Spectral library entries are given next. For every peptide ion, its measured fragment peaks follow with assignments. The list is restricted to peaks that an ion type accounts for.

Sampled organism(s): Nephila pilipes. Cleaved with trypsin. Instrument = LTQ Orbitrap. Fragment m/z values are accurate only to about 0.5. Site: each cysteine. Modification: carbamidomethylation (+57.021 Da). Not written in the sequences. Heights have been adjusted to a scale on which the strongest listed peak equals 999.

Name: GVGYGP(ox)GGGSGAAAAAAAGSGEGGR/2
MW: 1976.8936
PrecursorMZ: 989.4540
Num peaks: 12
289.15 249 y3
418.34 242 y4
619.42 658 y7
690.40 655 y8
761.41 680 y9
772.88 665 y20(2+)
801.29 999 y21(2+)
832.39 956 y10
903.50 820 y11
911.44 901 y23(2+)
1045.45 438 y13
1374.53 219 y18
Estimated probability: 0.90